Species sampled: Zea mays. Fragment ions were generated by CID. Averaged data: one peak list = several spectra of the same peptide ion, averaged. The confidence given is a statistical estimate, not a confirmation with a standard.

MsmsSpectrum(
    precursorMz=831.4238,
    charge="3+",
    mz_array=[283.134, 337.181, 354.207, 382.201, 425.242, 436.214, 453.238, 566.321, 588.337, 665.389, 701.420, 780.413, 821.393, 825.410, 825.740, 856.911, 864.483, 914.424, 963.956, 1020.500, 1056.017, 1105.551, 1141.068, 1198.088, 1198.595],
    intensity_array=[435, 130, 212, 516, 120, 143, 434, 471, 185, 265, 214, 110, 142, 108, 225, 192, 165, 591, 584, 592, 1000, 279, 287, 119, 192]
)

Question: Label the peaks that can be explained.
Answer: 588.337: y6, 701.420: y7, 864.483: y8, 821.393: y14++, 856.911: y15++, 914.424: y16++, 963.956: y17++, 1020.500: y18++, 1056.017: y19++, 1105.551: y20++, 1141.068: y21++, 1198.088: y22++, 283.134: b3, 382.201: b4, 453.238: b5, 566.321: b6, 665.389: b7, 780.413: b8, 436.214: b5-NH3, 354.207: a4, 425.242: a5, 825.410: precursor-H2O+++, 825.740: precursor-NH3+++, 1198.595: y22++ isotope

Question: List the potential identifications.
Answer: PNAVALVDAFNYTDHYLGSVLGR
Certainty: 0.99